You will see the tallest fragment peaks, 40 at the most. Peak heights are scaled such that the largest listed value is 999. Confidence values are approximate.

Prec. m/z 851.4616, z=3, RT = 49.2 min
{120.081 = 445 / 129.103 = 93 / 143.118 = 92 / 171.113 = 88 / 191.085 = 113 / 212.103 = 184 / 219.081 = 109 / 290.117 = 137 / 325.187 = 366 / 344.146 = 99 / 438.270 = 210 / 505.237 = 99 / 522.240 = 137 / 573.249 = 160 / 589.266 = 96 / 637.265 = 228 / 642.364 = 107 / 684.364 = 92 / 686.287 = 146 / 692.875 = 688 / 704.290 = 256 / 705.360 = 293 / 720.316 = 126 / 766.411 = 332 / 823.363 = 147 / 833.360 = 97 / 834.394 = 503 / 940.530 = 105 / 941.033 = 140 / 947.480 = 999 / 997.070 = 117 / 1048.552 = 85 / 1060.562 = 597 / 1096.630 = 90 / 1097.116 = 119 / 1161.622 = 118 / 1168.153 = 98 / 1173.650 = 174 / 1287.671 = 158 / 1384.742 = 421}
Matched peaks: 940.53 (y16++); 997.07 (y17++ +L); 1096.63 (y19++ +AQ); 219.08 (b2 +SM); 290.12 (b3 +A); 129.10 (y1-H2O); 191.09 (a2); 941.03 (y16++ iso1)
Rank 1: SMAAAQLTILEQIAEHINEIKTK
ID confidence: low, 60%
Other possibilities: none of these (low, 40%)

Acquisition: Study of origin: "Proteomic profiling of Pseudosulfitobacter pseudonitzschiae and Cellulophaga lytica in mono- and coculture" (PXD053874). The study's record names Cellulophaga lytica and Pseudosulfitobacter pseudonitzschiae. The study examines how coculture on agar affects the proteomes of the marine bacteria Pseudosulfitobacter pseudonitzschiae SW and Cellulophaga lytica PlyA2, which interact through microbial hitchhiking. Monocultures of each strain and cocultures were grown on rich marine agar, with four biological replicate plates per condition, and analysed by label-free shotgun proteomics. Cleavage enzyme: trypsin. Spectra were acquired by HCD fragmentation; the instrument was Orbitrap Exploris 480.